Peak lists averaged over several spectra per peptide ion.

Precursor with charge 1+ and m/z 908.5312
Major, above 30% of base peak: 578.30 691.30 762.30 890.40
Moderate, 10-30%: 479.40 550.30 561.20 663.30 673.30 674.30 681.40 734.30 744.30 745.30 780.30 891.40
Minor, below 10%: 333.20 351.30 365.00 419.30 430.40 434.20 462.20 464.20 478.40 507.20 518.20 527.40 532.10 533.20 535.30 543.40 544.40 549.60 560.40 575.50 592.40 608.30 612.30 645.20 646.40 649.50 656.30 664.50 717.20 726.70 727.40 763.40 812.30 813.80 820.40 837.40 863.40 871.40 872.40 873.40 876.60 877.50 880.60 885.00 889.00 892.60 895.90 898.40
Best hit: AGVHNVLAK - confident, 99%
Calculated mass: 907.5240 Da | Share of listed intensity explained: 63% | Organism: Escherichia coli | Residues whose order the peaks leave open: A1-G2
Marked peaks:
b5+: 479.40
y5+: 544.40
a6+: 550.30
b6+: 578.30
a7+: 663.30
b7-H2O+: 673.30
y6+: 681.40
b7+: 691.30
a8+: 734.30
b8-H2O+: 744.30
b8+: 762.30
b8+ isotope: 763.40
y7+: 780.30
parent-H2O+: 890.40

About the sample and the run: The sample material stems from Escherichia coli. The technique used to fragment the peptides was CID. Fragment m/z values are accurate only to about 0.5.